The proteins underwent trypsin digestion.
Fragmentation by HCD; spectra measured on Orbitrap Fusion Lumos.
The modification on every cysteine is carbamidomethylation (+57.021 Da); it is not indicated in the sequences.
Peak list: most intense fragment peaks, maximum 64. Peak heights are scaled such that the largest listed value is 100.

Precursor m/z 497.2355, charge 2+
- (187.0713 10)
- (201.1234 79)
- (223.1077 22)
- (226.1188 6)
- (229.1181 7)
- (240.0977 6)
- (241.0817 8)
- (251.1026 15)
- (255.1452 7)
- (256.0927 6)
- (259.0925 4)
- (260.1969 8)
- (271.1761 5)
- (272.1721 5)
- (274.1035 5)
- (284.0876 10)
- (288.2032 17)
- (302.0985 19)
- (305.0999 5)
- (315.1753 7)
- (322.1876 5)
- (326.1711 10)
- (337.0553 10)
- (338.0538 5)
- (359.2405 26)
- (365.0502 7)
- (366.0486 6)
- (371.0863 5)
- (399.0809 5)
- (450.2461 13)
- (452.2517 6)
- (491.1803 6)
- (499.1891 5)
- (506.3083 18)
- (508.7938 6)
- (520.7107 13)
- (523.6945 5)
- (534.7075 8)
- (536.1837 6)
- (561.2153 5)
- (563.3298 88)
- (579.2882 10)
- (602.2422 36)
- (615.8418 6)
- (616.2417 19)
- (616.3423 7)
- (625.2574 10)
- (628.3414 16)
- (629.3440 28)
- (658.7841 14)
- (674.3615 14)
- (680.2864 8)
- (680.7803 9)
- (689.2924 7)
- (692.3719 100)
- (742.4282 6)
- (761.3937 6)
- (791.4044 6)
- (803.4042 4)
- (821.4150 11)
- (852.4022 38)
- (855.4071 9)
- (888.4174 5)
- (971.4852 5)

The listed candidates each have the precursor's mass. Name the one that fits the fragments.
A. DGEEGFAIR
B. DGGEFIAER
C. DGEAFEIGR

Option: A; peptide: DGEEGFAIR. b and y ions matched: 7 for A, 1 for B and 3 for C.

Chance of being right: 99%
Fragment annotation: y2+ (288.2032), y3+ (359.2405), y4+ (506.3083), y5+ (563.3298), y6+ (692.3719), y7+ (821.4150), b3+ (302.0985), y2-NH3+ (271.1761), y6-H2O+ (674.3615), y7-H2O+ (803.4042), b3-H2O+ (284.0876), a3+ (274.1035)